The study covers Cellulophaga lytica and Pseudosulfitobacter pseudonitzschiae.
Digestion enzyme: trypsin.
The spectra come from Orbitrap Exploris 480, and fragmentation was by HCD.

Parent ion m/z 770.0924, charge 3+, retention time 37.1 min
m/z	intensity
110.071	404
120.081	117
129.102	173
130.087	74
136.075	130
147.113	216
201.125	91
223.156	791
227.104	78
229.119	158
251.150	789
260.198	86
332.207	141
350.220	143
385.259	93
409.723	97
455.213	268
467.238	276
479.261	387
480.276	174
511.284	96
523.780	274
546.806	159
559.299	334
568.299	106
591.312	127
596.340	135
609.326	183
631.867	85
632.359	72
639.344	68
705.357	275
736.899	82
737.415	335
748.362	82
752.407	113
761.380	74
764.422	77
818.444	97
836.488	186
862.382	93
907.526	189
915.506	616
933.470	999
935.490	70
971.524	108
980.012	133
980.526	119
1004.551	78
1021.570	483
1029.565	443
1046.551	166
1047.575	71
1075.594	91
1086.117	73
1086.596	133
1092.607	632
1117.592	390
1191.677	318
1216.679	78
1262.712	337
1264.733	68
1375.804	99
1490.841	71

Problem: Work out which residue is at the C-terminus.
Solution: Lysine (K).

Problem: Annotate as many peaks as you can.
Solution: 110.071 H immonium, 129.102 y1-H2O, 130.087 y1-NH3, 136.075 Y immonium, 147.113 y1, 201.125 int(VE-CO), 223.156 a2, 227.104 int(EP), 229.119 int(VE), 251.150 b2, 260.198 y2, 332.207 b3-H2O, 350.220 b3, 409.723 b7++, 455.213 int(VEPE), 467.238 b8++, 479.261 b4, 480.276 y4, 511.284 y9++, 523.780 b9++, 546.806 y10++, 559.299 b10++, 568.299 int(PELDI), 591.312 y5-H2O, 596.340 y11++, 609.326 y5, 631.867 y12++, 705.357 b6, 736.899 b14++, 737.415 y6, 764.422 p-NH3+++, 818.444 b7, 836.488 y7, 907.526 y8, 915.506 y17++, 933.470 b8, 971.524 y18-NH3++, 1004.551 y9-NH3, 1021.570 y9, 1029.565 y19++, 1046.551 b9, 1075.594 y10-NH3, 1086.117 y20++, 1092.607 y10, 1117.592 b10, 1191.677 y11, 1262.712 y12, 1375.804 y13, 1490.841 y14

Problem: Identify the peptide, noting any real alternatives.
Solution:
1. HIVEPELDIAVANAVKEGYLK	almost certain, 99%

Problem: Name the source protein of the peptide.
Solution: Nucleotide sugar dehydrogenase (Celly_1356, F0RHE2, Cellulophaga lytica), residues 49 to 69.